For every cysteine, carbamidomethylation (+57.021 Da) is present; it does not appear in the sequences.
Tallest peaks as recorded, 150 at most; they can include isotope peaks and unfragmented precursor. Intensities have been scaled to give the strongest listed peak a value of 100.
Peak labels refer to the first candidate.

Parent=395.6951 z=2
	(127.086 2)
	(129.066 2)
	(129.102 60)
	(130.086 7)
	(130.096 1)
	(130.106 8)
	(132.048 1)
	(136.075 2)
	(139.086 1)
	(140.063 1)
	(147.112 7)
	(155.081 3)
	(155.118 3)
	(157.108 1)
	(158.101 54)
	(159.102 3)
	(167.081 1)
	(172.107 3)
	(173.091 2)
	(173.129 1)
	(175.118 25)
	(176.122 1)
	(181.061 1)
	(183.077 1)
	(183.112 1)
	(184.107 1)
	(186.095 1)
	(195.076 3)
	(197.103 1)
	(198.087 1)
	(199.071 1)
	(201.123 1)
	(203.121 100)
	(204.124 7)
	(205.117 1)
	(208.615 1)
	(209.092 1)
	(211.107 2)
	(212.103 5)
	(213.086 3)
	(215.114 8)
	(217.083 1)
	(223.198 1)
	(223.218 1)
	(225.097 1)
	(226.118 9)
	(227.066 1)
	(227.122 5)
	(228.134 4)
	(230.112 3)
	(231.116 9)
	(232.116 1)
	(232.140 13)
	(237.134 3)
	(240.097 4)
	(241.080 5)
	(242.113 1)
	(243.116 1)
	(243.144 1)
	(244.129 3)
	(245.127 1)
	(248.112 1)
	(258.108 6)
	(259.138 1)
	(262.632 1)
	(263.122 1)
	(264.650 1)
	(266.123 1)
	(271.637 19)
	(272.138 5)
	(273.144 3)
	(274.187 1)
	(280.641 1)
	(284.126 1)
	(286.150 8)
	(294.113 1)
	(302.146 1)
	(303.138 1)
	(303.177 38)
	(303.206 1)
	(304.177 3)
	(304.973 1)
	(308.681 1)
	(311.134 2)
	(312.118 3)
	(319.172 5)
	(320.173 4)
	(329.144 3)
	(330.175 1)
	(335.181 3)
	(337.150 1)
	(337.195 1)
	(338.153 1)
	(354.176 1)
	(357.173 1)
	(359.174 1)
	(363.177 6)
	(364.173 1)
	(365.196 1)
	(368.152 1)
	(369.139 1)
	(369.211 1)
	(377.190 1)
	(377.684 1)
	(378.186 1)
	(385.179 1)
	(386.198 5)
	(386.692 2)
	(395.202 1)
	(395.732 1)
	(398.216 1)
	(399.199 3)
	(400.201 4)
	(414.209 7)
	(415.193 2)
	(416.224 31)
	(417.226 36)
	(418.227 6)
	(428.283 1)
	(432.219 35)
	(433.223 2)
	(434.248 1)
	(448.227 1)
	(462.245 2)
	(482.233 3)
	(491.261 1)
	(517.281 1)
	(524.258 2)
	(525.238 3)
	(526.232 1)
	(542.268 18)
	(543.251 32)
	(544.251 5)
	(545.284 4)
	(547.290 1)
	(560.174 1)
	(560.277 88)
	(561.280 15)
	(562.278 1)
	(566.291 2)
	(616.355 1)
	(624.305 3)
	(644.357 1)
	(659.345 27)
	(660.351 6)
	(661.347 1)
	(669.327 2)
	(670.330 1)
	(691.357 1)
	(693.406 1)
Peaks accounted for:
m/z 203.121: a2
m/z 560.277: y5
m/z 303.177: y3
m/z 432.219: y4
m/z 543.251: y5-NH3
m/z 659.345: y6
m/z 175.118: y1
m/z 271.637: y5-H2O++
m/z 542.268: y5-H2O
m/z 561.280: y5 iso1
m/z 232.140: y2
m/z 231.116: b2
m/z 215.114: y2-NH3
m/z 286.150: y3-NH3
m/z 414.209: y4-H2O
m/z 204.124: a2 iso1
m/z 258.108: QE internal
m/z 660.351: y6 iso1
m/z 544.251: y5-NH3 iso1
m/z 272.138: y5-H2O++ iso1
m/z 228.134: VQ internal
m/z 240.097: QE-H2O internal
m/z 230.112: QE-CO internal
m/z 329.144: QEA internal
m/z 304.177: y3 iso1
m/z 415.193: y4-NH3
m/z 433.223: y4 iso1
m/z 129.066: AG internal
m/z 386.692: precursor-H2O++
m/z 311.134: QEA-H2O internal
m/z 157.108: y1-H2O
m/z 562.278: y5 iso2
m/z 176.122: y1 iso1
m/z 359.174: b3
m/z 280.641: y5++
m/z 357.173: VQE internal
m/z 330.175: y6++
Candidates: {"MVQEAGR": "near certain"}
PTMs: none
Molecular formula: C31H55N11O11S
Calculated mass: 789.3803 Da
Share of listed intensity explained: 57%
Bond coverage: 6 of 6
Observed mass: 789.376 Da
Residues the ladder does not order: none

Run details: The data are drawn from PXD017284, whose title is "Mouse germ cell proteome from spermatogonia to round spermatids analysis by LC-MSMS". Sample source (organism): Mus musculus. Recorded for this sample: material: male germ cells; time: round spermatids; fraction: fraction 1. The peptides come from proteins digested with trypsin. The peptide ions were fragmented by HCD; the mass spectrometer was Q Exactive HF.